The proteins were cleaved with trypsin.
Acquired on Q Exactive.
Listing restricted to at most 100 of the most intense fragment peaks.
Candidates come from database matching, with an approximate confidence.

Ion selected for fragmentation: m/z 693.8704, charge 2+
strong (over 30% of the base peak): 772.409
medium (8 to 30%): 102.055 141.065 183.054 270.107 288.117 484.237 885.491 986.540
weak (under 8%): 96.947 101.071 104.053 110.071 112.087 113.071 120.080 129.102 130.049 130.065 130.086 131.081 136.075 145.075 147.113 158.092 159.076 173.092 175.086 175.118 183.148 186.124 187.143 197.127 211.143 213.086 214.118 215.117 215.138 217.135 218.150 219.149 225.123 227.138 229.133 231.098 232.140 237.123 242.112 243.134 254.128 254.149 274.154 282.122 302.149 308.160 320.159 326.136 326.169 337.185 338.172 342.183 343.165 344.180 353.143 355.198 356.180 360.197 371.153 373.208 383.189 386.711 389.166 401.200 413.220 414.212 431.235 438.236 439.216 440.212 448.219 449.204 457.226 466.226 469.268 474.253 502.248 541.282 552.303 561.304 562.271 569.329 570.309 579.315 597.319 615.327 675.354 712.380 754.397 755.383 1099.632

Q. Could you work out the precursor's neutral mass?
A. Neutral mass: 1385.726 Da; formula: (m/z − 1.00728) × 2.

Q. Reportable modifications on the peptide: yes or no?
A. Negative.

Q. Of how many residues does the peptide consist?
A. 13 amino acid residues.

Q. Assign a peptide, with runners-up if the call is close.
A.
* GTELTIPIMAQGR | 0.99

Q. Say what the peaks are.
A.
| m/z | ion |
|---|---|
| 101.071 | Q immonium |
| 102.055 | E immonium |
| 104.053 | M immonium |
| 112.087 | R-NH3 immonium |
| 131.081 | a2 |
| 141.065 | b2-H2O |
| 158.092 | y1-NH3 |
| 159.076 | b2 |
| 175.118 | y1 |
| 183.148 | internal IP-CO |
| 187.143 | internal LT-CO |
| 197.127 | internal LT-H2O |
| 211.143 | internal IP |
| 213.086 | internal TE-H2O |
| 215.138 | internal LT |
| 225.123 | internal EL-H2O |
| 231.098 | internal TE |
| 232.140 | y2 |
| 243.134 | internal EL |
| 270.107 | b3-H2O |
| 288.117 | b3 |
| 326.169 | internal TEL-H2O |
| 342.183 | internal PIM |
| 343.165 | y3-NH3 |
| 344.180 | internal TEL |
| 360.197 | y3 |
| 373.208 | a4 |
| 383.189 | b4-H2O |
| 386.711 | y7++ |
| 401.200 | b4 |
| 413.220 | y4-H2O |
| 414.212 | y4-NH3 |
| 431.235 | y4 |
| 474.253 | a5 |
| 484.237 | b5-H2O |
| 502.248 | b5 |
| 562.271 | y5 |
| 597.319 | b6-H2O |
| 615.327 | b6 |
| 675.354 | y6 |
| 712.380 | b7 |
| 755.383 | y7-NH3 |
| 772.409 | y7 |
| 885.491 | y8 |
| 986.540 | y9 |
| 1099.632 | y10 |

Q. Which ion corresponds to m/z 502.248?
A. m/z 502.248 = b5; the first 5 residues (GTELT), charge 1+.